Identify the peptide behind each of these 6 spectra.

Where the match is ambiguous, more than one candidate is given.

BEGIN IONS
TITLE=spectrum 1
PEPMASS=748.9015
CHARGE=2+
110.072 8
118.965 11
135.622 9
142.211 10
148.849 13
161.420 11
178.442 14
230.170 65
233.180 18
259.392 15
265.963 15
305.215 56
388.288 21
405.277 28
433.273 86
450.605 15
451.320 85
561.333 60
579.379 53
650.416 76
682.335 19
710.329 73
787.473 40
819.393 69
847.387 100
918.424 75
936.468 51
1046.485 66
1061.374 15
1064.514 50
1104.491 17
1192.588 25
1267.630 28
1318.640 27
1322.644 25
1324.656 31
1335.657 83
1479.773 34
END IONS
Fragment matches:
| m/z | ion |
|---|---|
| 110.072 | imm(H) |
| 305.215 | cleaved tag |
| 405.277 | a1 |
| 433.273 | b1 |
| 451.320 | y1 |
| 561.333 | b2 |
| 579.379 | y2 |
| 650.416 | y3 |
| 682.335 | a3 |
| 710.329 | b3 |
| 787.473 | y4 |
| 819.393 | a4 |
| 847.387 | b4 |
| 918.424 | b5 |
| 936.468 | y5 |
| 1046.485 | b6 |
Proposed sequence: [+304.2071]-QQC[+45.9877]HAQK[+304.2071]
Estimated confidence: very likely, 90%
Source protein: Carboxymethylenebutenolidase homolog (Cmbl, Q8R1G2)
Protein positions: 119-125
Organism: Mus musculus

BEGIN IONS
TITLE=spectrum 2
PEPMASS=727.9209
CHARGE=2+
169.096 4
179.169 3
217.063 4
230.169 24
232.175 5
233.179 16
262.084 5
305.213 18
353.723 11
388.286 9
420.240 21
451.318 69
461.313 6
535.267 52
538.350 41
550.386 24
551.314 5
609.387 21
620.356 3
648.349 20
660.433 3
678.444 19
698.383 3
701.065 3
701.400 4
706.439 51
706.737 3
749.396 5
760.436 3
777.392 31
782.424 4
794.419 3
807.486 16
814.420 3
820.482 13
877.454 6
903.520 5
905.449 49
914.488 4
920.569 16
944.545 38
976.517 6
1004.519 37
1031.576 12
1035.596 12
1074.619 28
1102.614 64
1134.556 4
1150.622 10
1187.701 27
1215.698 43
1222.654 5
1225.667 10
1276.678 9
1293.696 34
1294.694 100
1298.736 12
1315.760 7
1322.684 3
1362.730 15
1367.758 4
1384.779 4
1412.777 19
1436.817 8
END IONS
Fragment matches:
| m/z | ion |
|---|---|
| 305.213 | cleaved tag |
| 420.240 | b1 |
| 451.318 | y1 |
| 535.267 | b2 |
| 550.386 | y2 |
| 620.356 | a3 |
| 648.349 | b3 |
| 660.433 | y3-18 |
| 678.444 | y3 |
| 749.396 | a4 |
| 777.392 | b4 |
| 807.486 | y4 |
| 877.454 | a5 |
| 905.449 | b5 |
| 920.569 | y5 |
| 976.517 | a6 |
| 1004.519 | b6 |
| 1035.596 | y6 |
Proposed sequence: [+304.2071]-DDIEQVK[+304.2071]
Estimated confidence: near certain, 99%
Calculated monoisotopic mass: 1453.8274 Da
Intensity explained: 36%
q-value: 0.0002
Source protein: Integrin beta-3 (Itgb3, O54890)
Protein positions: 662-668
Organism: Mus musculus

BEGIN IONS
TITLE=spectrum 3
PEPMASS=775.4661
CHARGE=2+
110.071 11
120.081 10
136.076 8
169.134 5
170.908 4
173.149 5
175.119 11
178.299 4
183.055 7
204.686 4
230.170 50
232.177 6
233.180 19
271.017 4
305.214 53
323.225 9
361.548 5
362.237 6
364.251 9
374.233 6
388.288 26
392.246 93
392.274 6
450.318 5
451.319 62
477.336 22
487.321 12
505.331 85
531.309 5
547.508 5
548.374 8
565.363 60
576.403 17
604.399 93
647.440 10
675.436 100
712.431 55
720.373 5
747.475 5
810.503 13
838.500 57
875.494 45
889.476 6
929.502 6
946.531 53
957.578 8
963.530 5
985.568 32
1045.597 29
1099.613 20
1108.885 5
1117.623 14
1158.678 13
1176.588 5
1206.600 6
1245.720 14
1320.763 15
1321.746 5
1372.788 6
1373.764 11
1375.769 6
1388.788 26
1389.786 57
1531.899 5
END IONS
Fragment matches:
| m/z | ion |
|---|---|
| 120.081 | imm(F) |
| 136.076 | imm(Y) |
| 305.214 | cleaved tag |
| 364.251 | a1 |
| 392.246 | b1 |
| 451.319 | y1 |
| 477.336 | a2 |
| 487.321 | b2-18 |
| 505.331 | b2 |
| 565.363 | y2 |
| 576.403 | a3 |
| 604.399 | b3 |
| 647.440 | a4 |
| 675.436 | b4 |
| 712.431 | y3 |
| 810.503 | a5 |
| 838.500 | b5 |
| 875.494 | y4 |
| 929.502 | y5-17 |
| 946.531 | y5 |
| 957.578 | a6 |
| 985.568 | b6 |
| 1045.597 | y6 |
| 1099.613 | b7 |
| 1158.678 | y7 |
Proposed sequence: [+304.2071]-SIVAYFNK[+304.2071]
Estimated confidence: near certain, 99%
Calculated monoisotopic mass: 1548.9161 Da
Intensity explained: 70%
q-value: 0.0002
Source protein: Unconventional myosin-VIIa (Myo7a, P97479)
Protein positions: 2080-2087
Organism: Mus musculus

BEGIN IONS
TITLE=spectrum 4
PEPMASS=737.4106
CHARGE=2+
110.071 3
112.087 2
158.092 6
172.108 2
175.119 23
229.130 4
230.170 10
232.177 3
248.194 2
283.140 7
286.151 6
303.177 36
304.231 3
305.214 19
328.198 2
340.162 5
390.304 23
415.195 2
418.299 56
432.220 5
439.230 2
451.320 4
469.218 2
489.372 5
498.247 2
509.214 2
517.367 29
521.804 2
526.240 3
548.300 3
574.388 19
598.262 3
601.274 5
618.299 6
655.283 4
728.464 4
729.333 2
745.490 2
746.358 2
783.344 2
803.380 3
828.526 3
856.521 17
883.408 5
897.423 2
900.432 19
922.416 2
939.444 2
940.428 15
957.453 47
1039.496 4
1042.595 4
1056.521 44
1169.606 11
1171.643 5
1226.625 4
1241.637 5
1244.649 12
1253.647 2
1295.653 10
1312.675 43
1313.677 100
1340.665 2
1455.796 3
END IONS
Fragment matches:
| m/z | ion |
|---|---|
| 112.087 | imm(R-17) |
| 158.092 | y1-17 |
| 175.119 | y1 |
| 229.130 | y2-17 |
| 283.140 | internal PGQ |
| 286.151 | y3-17 |
| 303.177 | y3 |
| 305.214 | cleaved tag |
| 340.162 | internal GPGQ |
| 390.304 | a1 |
| 415.195 | y4-17 |
| 418.299 | b1 |
| 432.220 | y4 |
| 469.218 | internal PGQW |
| 489.372 | a2 |
| 517.367 | b2 |
| 574.388 | b3 |
| 598.262 | internal PGQWE |
| 601.274 | y5-17 |
| 618.299 | y5 |
| 655.283 | internal PGQWEG |
| 728.464 | b5 |
| 729.333 | y6-17 |
| 746.358 | y6 |
| 803.380 | y7 |
| 828.526 | a6 |
| 856.521 | b6 |
| 883.408 | y8-17 |
| 900.432 | y8 |
| 939.444 | y9-18 |
| 940.428 | y9-17 |
| 957.453 | y9 |
| 1039.496 | y10-17 |
| 1042.595 | b7 |
| 1056.521 | y10 |
| 1171.643 | b8 |
Proposed sequence: [+304.2071]-LVGPGQWEGAR
Estimated confidence: near certain, 99%
Calculated monoisotopic mass: 1472.8061 Da
Intensity explained: 65%
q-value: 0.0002
Source protein: Dimethylaniline monooxygenase [N-oxide-forming] 2 (Fmo2, Q8K2I3)
Protein positions: 475-485
Organism: Mus musculus

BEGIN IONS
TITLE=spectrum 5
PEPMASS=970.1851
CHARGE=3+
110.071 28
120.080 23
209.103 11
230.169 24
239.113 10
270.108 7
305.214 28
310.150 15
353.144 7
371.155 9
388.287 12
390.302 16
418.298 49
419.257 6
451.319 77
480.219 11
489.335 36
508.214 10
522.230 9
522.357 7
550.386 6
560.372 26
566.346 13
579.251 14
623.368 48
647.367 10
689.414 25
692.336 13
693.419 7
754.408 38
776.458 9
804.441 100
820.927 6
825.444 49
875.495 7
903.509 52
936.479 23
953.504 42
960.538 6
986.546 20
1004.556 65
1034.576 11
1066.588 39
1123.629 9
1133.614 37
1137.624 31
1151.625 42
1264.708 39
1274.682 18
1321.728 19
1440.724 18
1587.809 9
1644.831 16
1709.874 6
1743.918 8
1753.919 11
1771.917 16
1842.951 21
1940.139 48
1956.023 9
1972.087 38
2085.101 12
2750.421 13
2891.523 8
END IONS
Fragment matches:
| m/z | ion |
|---|---|
| 110.071 | imm(H) |
| 120.080 | imm(F) |
| 209.103 | internal HA |
| 239.113 | internal TH |
| 270.108 | internal GPD |
| 305.214 | cleaved tag |
| 310.150 | internal THA |
| 371.155 | internal GPDT |
| 390.302 | a1 |
| 418.298 | b1 |
| 451.319 | y1 |
| 489.335 | b2 |
| 522.230 | internal PDTHA |
| 560.372 | b3 |
| 566.346 | y2 |
| 623.368 | y3 |
| 689.414 | b4 |
| 754.408 | y4 |
| 804.441 | b5 |
| 825.444 | y5 |
| 903.509 | b6 |
| 936.479 | y6-17 |
| 953.504 | y6 |
| 986.546 | b7-18 |
| 1004.556 | b7 |
| 1066.588 | y7 |
| 1123.629 | a8 |
| 1133.614 | b8-18 |
| 1137.624 | y8 |
| 1151.625 | b8 |
| 1264.708 | b9 |
| 1274.682 | y9 |
| 1321.728 | b10 |
| 1587.809 | y12 |
| 1644.831 | y13 |
| 1743.918 | a14 |
| 1753.919 | b14-18 |
| 1771.917 | b14 |
| 1842.951 | b15 |
| 1956.023 | b16 |
Proposed sequence: [+304.2071]-LAAEDVTFIGPDTHAIQAMGDK[+304.2071]
Estimated confidence: near certain, 99%
Calculated monoisotopic mass: 2907.5297 Da
Intensity explained: 79%
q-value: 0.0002
Source protein: Propionyl-CoA carboxylase alpha chain, mitochondrial (Pcca, Q91ZA3)
Protein positions: 152-173
Organism: Mus musculus

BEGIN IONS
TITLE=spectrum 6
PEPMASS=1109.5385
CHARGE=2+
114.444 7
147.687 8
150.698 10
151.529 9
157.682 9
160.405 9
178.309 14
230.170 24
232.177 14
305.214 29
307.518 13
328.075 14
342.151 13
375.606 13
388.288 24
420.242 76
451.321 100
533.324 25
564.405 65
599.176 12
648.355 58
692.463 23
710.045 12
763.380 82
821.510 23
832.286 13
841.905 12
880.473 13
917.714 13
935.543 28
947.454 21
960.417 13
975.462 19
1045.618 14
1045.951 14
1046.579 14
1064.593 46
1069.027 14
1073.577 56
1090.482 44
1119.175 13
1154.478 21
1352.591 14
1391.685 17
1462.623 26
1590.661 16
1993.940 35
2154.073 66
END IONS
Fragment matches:
| m/z | ion |
|---|---|
| 305.214 | cleaved tag |
| 420.242 | b1 |
| 451.321 | y1 |
| 533.324 | b2 |
| 564.405 | y2 |
| 648.355 | b3 |
| 692.463 | y3 |
| 763.380 | b4 |
| 821.510 | y4 |
| 935.543 | y5 |
| 975.462 | b6-64 |
| 1046.579 | y6-18 |
| 1064.593 | y6 |
| 1090.482 | b7-64 |
| 1154.478 | b7 |
| 1462.623 | b10-64 |
Proposed sequence: [+304.2071]-DLDDM[+15.9949]EDENEQLK[+304.2071]
Estimated confidence: near certain, 99%
Calculated monoisotopic mass: 2217.0604 Da
Intensity explained: 55%
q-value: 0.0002
Source protein: PRKC apoptosis WT1 regulator protein (Pawr, Q925B0)
Protein positions: 306-318
Organism: Mus musculus

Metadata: Taxon: Mus musculus. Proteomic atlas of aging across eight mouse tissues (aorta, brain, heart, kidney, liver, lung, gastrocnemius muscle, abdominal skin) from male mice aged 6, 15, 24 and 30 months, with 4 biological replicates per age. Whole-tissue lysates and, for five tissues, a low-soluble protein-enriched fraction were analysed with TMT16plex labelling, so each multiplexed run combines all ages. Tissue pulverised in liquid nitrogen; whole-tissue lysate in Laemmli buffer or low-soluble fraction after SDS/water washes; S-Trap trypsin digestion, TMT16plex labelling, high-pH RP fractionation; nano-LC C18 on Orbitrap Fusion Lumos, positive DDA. The peptides result from digestion with trypsin. The experiment used Orbitrap Fusion Lumos as its mass spectrometer.